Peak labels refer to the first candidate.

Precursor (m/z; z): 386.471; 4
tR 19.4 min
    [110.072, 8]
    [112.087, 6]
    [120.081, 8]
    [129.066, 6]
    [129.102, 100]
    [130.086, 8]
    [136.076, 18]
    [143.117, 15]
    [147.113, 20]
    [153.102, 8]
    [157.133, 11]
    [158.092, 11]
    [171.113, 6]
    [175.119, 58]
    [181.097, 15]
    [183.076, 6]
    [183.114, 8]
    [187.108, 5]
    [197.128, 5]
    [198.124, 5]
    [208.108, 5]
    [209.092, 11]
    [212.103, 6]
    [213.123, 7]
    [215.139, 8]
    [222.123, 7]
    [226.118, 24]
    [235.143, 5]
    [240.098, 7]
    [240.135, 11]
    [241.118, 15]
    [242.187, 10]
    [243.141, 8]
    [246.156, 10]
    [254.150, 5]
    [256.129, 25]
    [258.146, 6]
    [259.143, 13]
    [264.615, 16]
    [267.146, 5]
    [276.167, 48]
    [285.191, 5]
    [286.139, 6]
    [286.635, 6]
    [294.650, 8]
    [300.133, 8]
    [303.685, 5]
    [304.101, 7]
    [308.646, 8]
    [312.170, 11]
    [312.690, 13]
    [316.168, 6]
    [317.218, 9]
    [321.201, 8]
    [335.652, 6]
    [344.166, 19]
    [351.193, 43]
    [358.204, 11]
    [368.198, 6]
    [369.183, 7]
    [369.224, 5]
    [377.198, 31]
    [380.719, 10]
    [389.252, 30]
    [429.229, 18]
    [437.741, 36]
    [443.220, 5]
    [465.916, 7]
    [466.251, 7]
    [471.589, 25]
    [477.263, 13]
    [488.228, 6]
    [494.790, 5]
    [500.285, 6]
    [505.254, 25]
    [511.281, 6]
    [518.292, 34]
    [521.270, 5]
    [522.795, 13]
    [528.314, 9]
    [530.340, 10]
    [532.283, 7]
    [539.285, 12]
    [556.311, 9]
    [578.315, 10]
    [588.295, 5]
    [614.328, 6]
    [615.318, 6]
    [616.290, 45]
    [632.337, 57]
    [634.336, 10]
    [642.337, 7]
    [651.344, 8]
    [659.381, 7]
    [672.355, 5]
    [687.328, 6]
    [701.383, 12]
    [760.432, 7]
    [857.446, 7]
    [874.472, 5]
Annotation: 175.12 is y_1 | 632.34 is y_5 | 276.17 is y_2 | 437.74 is y_7²⁺ | 518.29 is y_4 | 389.25 is y_3 | 429.23 is y_7-NH3²⁺ | 477.26 is y_12³⁺ | 522.80 is y_9²⁺ | 259.14 is y_2-NH3 | 539.29 is b_5-NH3 | 158.09 is y_1-NH3 | 578.32 is y_10-NH3²⁺ | 380.72 is y_6²⁺ | 242.19 is b_2 | 556.31 is b_5 | 528.31 is a_5 | 651.34 is y_11²⁺ | 642.34 is y_11-H2O²⁺ | 760.43 is y_6 | 857.45 is y_7-NH3 | 614.33 is y_5-H2O | 500.29 is y_4-H2O | 112.09 is Imm-R-NH3 | 254.15 is y_6³⁺ | 874.47 is y_7
Candidate sequences:
1) LKEQGINKNELTR (very high, 99%)
PTMs: none; Elemental formula: C65H115N21O22; Theoretical neutral mass: 1541.8526 Da; Explained intensity: 34%; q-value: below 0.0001

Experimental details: Sample origin: Maribacter sp. MAR_2009_72. Sample conditions: strain: MAR_2009_72 (DSM 29384); material: cells; medium: HaHa_100V with 0.3 g/L casamino acids; treatment: galactose; dose: 2 g/L; time: harvest at OD600 0.25. Proteolysis was carried out with trypsin. Instrument = Q Exactive HF; fragmentation = HCD.